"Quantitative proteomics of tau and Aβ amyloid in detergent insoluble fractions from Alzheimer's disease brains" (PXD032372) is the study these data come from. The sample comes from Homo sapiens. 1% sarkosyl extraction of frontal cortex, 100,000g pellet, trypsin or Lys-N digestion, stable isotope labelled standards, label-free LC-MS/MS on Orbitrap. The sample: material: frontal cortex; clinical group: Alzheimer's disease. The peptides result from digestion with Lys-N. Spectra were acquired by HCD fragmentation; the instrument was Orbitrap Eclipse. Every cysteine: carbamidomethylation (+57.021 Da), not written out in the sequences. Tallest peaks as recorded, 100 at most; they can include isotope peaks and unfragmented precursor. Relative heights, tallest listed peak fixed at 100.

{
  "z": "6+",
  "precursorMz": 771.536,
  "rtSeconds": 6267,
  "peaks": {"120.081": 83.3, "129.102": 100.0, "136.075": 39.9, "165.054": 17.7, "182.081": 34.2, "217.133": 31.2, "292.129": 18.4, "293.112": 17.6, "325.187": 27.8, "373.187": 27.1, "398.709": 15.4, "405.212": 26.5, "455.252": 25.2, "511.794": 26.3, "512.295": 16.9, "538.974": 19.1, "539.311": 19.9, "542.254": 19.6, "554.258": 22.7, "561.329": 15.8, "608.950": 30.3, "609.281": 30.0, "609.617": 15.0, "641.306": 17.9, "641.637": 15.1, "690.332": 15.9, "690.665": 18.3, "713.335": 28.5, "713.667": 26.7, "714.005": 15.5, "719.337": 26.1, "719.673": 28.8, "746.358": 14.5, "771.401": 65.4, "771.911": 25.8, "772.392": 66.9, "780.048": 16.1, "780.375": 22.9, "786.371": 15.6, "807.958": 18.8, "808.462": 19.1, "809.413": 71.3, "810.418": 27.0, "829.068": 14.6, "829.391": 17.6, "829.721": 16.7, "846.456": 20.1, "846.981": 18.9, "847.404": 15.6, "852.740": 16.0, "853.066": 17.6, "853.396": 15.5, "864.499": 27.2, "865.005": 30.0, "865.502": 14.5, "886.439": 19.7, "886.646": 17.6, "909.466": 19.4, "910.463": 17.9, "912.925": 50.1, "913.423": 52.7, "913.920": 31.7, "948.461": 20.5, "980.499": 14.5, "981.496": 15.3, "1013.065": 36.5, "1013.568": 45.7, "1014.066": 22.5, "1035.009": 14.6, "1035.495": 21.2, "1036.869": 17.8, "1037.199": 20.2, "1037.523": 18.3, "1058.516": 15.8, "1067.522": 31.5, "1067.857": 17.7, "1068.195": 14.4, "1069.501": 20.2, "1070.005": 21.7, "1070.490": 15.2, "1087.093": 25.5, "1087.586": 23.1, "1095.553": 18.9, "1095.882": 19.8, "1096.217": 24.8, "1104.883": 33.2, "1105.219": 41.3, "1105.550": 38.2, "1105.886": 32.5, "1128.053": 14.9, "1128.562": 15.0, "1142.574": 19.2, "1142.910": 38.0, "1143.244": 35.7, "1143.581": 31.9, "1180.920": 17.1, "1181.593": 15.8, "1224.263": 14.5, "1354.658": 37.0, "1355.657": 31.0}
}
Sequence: KKGYFEDRRPSANCDPFSVTEALIRTCLLNETGDEPFQY (90%)
Mods: only the fixed ones | Theoretical neutral mass: 4623.1799 Da | Intensity explained: 41% | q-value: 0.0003 | Taxon: Homo sapiens | Observed mass: 4623.172 Da | Stretches of unproven order: G3-D15, T20-E21, L23-L28, N30-E35, P36-Q38
Fragment ions:
120.081 → immonium F
129.102 → b2^2
136.075 → immonium Y
182.081 → y1
292.129 → y2-H2O
293.112 → y2-NH3
373.187 → internal PFQ
554.258 → y4
608.950 → b15^3
609.281 → b15^3 13C
609.617 → b15^3 13C2
641.306 → b16^3
641.637 → b16^3 13C
690.332 → b17^3
690.665 → b17^3 13C
719.337 → b18^3
719.673 → b18^3 13C
829.068 → b21^3
852.740 → b22^3
912.925 → b15^2
913.423 → b15^2 13C
913.920 → b15^2 13C2
1035.009 → y17^2
1069.501 → b18-H2O^2
1070.005 → b18-H2O^2 13C
1104.883 → b28^3
1105.219 → b28^3 13C
1105.550 → b28^3 13C2
1105.886 → b28^3 13C3
1128.053 → b19^2
1128.562 → b19^2 13C
1142.574 → b29^3
1142.910 → b29^3 13C
1143.244 → b29^3 13C2
1143.581 → b29^3 13C3